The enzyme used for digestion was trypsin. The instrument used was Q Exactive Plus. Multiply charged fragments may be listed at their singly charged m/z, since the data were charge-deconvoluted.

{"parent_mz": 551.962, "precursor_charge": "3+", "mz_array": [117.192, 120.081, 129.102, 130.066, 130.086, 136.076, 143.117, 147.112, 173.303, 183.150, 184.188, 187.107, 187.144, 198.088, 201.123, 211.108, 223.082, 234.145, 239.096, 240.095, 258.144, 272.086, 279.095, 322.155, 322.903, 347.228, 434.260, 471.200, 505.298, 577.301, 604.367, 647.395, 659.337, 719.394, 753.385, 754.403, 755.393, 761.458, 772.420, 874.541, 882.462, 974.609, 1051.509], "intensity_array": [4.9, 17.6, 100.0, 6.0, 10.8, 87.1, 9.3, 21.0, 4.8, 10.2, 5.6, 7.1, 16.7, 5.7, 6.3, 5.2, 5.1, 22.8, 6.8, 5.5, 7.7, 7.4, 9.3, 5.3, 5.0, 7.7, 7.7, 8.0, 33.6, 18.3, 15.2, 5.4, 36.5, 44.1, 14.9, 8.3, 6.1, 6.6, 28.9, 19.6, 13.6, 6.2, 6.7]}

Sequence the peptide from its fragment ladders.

The precursor sits at m/z 551.962 with charge 3+, so the neutral mass is 1652.864 Da.

With water plus a proton (19.018) as the starting point, the y ladder from the C-terminus reads:
y1 147.112: +128.094 = K
y2 234.145: +87.033 = S
y3 347.228: +113.083 = L/I
y4 434.260: +87.032 = S
y5 505.298: +71.038 = A
y6 604.367: +99.069 = V
y7 719.394: +115.027 = D
y8 882.462: +163.068 = Y
How far from the last y ion to MH+? 771.41 = a stretch of undetermined residues

Start at 1.007 (a proton) and follow the b series from the N-terminus:
b? 659.337: +658.330 = a stretch of undetermined residues
b? 772.420: +113.083 = L/I

So far the sequence reads [658.330 Da]LYDVASLSK, with masses in place of the unread parts. Leu and Ile weigh the same, so both are written L.

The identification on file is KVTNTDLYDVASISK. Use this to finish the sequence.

KVTNTD accounts for the 658.330 gap (calc. 658.329).
Its calculated mass is 1652.862 Da, and the precursor gives 1652.864.

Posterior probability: 99%
Peak labels:
| m/z | ion |
|---|---|
| 129.10 | y1-H2O |
| 130.09 | y1-NH3 |
| 136.08 | imm Y |
| 147.11 | y1 |
| 201.12 | VT internal |
| 234.15 | y2 |
| 258.14 | VAS internal |
| 279.10 | YD internal |
| 347.23 | y3 |
| 434.26 | y4 |
| 505.30 | y5 |
| 604.37 | y6 |
| 659.34 | b6 |
| 719.39 | y7 |
| 754.40 | b7-H2O |
| 755.39 | b7-NH3 |
| 772.42 | b7 |
| 882.46 | y8 |